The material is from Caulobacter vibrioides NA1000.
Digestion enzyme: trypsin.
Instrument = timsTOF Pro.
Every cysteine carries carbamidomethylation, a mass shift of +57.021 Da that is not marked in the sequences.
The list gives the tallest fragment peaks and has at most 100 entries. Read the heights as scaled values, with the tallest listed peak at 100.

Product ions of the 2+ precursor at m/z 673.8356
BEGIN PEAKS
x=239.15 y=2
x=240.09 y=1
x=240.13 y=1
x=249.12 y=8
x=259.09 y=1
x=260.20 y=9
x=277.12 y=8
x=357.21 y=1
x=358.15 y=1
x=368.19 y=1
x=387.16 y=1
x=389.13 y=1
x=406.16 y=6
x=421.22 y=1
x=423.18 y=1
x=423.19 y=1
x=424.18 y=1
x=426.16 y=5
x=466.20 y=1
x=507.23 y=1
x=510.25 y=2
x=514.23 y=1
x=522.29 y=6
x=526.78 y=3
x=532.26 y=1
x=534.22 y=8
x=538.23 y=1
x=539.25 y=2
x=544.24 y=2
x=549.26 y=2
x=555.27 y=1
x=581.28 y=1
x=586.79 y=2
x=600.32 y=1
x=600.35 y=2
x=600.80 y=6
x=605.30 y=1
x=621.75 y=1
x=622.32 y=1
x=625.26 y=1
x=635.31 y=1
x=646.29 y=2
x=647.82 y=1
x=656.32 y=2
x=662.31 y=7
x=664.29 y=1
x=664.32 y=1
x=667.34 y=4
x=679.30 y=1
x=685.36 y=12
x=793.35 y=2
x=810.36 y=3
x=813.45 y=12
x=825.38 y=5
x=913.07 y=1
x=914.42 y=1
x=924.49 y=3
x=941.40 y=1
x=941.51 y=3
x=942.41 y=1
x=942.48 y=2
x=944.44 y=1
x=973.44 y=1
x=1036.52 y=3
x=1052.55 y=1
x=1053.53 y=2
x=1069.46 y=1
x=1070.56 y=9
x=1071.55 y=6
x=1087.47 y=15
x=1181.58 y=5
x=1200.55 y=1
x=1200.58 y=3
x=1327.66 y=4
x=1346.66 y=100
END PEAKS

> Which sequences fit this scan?
FEEQKYFDIK
Probability: 99%

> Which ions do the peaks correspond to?
m/z 249.12: a2
m/z 260.20: y2
m/z 277.12: b2
m/z 357.21: y3-18
m/z 406.16: b3
m/z 426.16: internal YFD
m/z 522.29: y4
m/z 526.78: y8-18^2
m/z 534.22: b4
m/z 539.25: internal YFDI
m/z 544.24: b8^2
m/z 549.26: internal EQKY
m/z 662.31: b5
m/z 667.34: y5-18
m/z 685.36: y5
m/z 813.45: y6
m/z 825.38: b6
m/z 924.49: y7-17
m/z 941.51: y7
m/z 1052.55: y8-18
m/z 1053.53: y8-17
m/z 1069.46: b8-18
m/z 1070.56: y8
m/z 1087.47: b8
m/z 1181.58: y9-18
m/z 1200.55: b9
m/z 1346.66: precursor

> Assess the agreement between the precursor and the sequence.
Calculation gives m/z 673.8350, hence an error of +0.9 ppm.

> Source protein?
4-hydroxyphenylpyruvate dioxygenase (CCNA_02616, A0A0H3CB33), residues 187 to 196.